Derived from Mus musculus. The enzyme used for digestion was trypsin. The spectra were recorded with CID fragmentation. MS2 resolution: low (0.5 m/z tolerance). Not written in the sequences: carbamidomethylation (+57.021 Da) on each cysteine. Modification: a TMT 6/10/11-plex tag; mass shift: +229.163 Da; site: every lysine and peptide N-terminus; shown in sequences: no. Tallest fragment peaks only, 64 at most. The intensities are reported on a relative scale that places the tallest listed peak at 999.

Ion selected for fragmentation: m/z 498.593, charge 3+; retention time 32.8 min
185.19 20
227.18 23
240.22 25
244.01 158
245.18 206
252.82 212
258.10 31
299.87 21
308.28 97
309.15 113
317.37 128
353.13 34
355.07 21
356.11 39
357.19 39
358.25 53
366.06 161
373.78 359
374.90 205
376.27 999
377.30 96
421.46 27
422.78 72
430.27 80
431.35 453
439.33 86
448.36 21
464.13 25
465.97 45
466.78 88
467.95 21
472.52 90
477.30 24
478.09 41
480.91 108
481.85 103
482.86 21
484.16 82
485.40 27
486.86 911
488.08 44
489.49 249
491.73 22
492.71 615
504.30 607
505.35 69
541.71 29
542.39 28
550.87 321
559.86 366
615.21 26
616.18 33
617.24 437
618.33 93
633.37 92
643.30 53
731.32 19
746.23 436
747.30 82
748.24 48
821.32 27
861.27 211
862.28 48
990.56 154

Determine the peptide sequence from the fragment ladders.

The precursor ion at m/z 498.593 carries charge 3+, so its neutral mass is 1492.757 Da.

y series, read from the C-terminus, starting from water plus a proton (19.018):
y1 376.27: +357.25 = K(+229.16)
y2 504.30: +128.03 = Q
y3 633.37: +129.07 = E
Delta mass, final y ion to intact peptide (MH+): 860.39 = an unassigned stretch

The b series is read from the N-terminus and starts from a proton (1.007):
b? 617.24: +616.23 = an unassigned stretch
b? 746.23: +128.99 = E
b? 861.27: +115.04 = D
b? 990.56: +129.29 = E
The last b ion falls 485.19 short of MH+ minus water, which corresponds to tentatively K(+229.16) + Q, order unknown

Reading, N- to C-terminus: <616.23>EDEQK (unresolved stretches are given as masses).

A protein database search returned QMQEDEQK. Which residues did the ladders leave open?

(tmt)-QMQ accounts for the 616.23 gap (calc. 616.321).
Whole peptide: calculated 1492.760 Da, measured 1492.757.

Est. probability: 0.99
Fragment assignments: [(376.27, "y1"), (504.30, "y2"), (252.82, "y2²⁺"), (633.37, "y3"), (317.37, "y3²⁺"), (439.33, "y5²⁺"), (245.18, "b2²⁺"), (617.24, "b3"), (309.15, "b3²⁺"), (746.23, "b4"), (373.78, "b4²⁺"), (861.27, "b5"), (431.35, "b5²⁺"), (990.56, "b6"), (559.86, "b7²⁺"), (731.32, "y4-NH3"), (486.86, "b6-H2O²⁺"), (550.87, "b7-H2O²⁺"), (492.71, "precursor-H2O³⁺"), (377.30, "y1 iso1"), (505.35, "y2 iso1"), (618.33, "b3 iso1"), (747.30, "b4 iso1"), (862.28, "b5 iso1")]